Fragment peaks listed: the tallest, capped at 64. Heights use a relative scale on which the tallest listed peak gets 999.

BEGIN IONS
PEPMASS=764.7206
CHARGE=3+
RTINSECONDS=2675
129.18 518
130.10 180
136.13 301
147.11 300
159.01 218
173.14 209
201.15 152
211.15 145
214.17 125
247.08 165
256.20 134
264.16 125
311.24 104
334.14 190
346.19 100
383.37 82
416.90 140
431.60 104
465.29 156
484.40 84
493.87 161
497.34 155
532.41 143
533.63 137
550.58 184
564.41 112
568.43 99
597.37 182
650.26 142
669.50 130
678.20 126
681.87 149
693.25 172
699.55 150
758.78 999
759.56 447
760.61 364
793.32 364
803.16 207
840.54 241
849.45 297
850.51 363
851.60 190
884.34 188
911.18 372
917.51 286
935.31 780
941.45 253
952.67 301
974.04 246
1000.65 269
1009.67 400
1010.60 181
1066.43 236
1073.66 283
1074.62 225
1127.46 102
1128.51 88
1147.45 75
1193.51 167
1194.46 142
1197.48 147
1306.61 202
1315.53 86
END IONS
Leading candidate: TYRGMTPGEAEIHFLENAKK
Match confidence: 90%
Competing matches: -
Mods: none | Intensity explained: 39% | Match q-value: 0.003 | Organism: Mus musculus | Neutral mass: 2291.140 Da | Order not shown by the fragments: T1-R3, G4-E9, A10-E11, F14-N17
Peak assignments:
| m/z | ion |
|---|---|
| 129.18 | y1-H2O |
| 136.13 | imm. Y |
| 147.11 | y1 |
| 211.15 | b3^2 |
| 247.08 | b2-H2O |
| 346.19 | y3 |
| 493.87 | y8^2 |
| 497.34 | b9^2 |
| 550.58 | y9^2 |
| 597.37 | b11^2 |
| 650.26 | y11^2 |
| 693.25 | b6-NH3 |
| 758.78 | precursor-H2O^3 |
| 849.45 | y7 |
| 974.04 | b17^2 |
| 1000.65 | b18-H2O^2 |
| 1009.67 | b18^2 |
| 1073.66 | b19^2 |
| 1193.51 | b11 |
| 1194.46 | b11 M+1 |
| 1306.61 | b12 |

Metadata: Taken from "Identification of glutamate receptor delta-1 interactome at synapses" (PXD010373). Species: Mus musculus. Sample conditions: strain: Swiss; material: brain synaptic membrane fraction; time: postnatal day 15; extract: immunoprecipitation, on-bead tryptic digest. Digested with trypsin. Mass spectrometer: Orbitrap Fusion Lumos. Fragmentation method: HCD. MS2 resolution: low (0.5 m/z tolerance).